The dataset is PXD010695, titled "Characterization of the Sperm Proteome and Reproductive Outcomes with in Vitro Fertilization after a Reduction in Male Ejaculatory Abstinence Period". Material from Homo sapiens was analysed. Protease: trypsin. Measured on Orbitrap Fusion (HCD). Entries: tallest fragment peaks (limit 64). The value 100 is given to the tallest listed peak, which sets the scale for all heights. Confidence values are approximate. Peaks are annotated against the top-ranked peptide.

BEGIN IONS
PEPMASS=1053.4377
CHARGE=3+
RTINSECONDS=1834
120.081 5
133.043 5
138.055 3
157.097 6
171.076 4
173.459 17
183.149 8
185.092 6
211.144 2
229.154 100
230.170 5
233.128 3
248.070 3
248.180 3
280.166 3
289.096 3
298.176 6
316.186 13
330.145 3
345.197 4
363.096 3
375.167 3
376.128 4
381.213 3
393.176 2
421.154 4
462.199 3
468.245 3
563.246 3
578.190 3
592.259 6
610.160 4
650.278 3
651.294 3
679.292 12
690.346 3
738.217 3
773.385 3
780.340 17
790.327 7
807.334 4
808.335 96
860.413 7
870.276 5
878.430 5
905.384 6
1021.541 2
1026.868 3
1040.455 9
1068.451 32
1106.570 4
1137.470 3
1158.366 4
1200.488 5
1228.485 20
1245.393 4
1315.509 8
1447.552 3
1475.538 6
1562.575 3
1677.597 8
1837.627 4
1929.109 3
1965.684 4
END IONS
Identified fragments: 229.154 is y2 +PI, 316.186 is y3 +S, 1106.570 is y11, 345.197 is b1 +[TMT6plex]-D, 592.259 is b3 +C[Carbamidomethyl]S, 679.292 is b4 +S, 808.335 is b5 +E, 905.384 is b6 +P, 1068.451 is b7 +Y, 1228.485 is b8 +C[Carbamidomethyl], 1315.509 is b9 +S, 1475.538 is b10 +C[Carbamidomethyl], 1562.575 is b11 +S, 1677.597 is b12 +D, 1837.627 is b13 +C[Carbamidomethyl], 1965.684 is b14 +Q, 211.144 is y2-H2O, 298.176 is y3-H2O, 690.346 is y7-H2O, 878.430 is y9-H2O, 790.327 is b5-H2O, 651.294 is a4, 780.340 is a5, 1040.455 is a7, 1200.488 is a8, 1447.552 is a10, 157.097 is internal SP-CO, 185.092 is internal SP, 248.070 is internal C[Carbamidomethyl]S, 289.096 is internal C[Carbamidomethyl]Q, 363.096 is internal C[Carbamidomethyl]SD, 376.128 is internal C[Carbamidomethyl]QS, 393.176 is internal TSGF, 421.154 is internal PYC[Carbamidomethyl], 120.081 is imm. F, 133.043 is imm. C(cam), 230.170 is intact tag
Proposed peptides:
#1 [TMT6plex]-DC[Carbamidomethyl]SSEPYC[Carbamidomethyl]SC[Carbamidomethyl]SDC[Carbamidomethyl]QSPLSTSGFTSPI | firm
Mods: a TMT 6/10/11-plex tag on the N-terminus, carbamidomethylation on C2, carbamidomethylation on C8, carbamidomethylation on C10 and carbamidomethylation on C13
Monoisotopic mass: 3157.2824 Da
Matched intensity: 80%
Bond coverage: 16 of 25
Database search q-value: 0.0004
Source protein: Transmembrane and coiled-coil domain-containing protein 2 (TMCO2, Q7Z6W1)
Protein's organism: Homo sapiens
Precursor neutral mass: 3157.291 Da